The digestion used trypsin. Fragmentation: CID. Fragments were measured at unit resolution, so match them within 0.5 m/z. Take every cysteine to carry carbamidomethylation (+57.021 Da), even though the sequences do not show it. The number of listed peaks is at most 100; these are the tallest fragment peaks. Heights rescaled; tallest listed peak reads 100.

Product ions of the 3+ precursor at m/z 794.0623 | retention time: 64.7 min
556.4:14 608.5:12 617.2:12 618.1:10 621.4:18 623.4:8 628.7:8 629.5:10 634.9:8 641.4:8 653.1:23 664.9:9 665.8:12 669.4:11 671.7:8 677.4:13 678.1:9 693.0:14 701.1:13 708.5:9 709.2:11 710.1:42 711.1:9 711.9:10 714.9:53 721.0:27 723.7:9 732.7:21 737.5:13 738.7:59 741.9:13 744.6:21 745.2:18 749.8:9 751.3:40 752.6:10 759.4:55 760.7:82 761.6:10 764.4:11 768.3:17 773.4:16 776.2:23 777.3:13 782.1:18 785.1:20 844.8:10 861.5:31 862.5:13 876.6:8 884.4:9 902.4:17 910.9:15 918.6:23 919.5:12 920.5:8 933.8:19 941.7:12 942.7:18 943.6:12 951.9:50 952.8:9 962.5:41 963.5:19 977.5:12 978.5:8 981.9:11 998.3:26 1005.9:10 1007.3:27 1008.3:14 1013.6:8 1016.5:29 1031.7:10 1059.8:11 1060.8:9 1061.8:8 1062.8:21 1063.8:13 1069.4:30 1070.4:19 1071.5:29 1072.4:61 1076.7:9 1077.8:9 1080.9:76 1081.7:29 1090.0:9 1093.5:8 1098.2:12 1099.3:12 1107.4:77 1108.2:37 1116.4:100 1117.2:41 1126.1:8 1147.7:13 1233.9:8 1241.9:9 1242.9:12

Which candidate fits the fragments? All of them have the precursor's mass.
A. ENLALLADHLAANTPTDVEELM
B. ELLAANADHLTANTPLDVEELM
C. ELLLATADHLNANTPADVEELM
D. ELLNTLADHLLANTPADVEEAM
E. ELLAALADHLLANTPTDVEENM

Final answer: D, ELLNTLADHLLANTPADVEEAM. Count of matched b and y ions: 8 for A, 7 for B, 8 for C, 19 for D and 7 for E.

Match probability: 99%
Explained peaks: 764.4 is y7, 861.5 is y8, 962.5 is y9, 1076.7 is y10, 1126.1 is y21^2, 1233.9 is b11, 653.1 is b12^2, 710.1 is b13^2, 760.7 is b14^2, 844.8 is b16^2, 951.9 is b18^2, 1080.9 is b20^2, 1116.4 is b21^2, 1107.4 is b21-18^2, 862.5 is y8 M+1, 963.5 is y9 M+1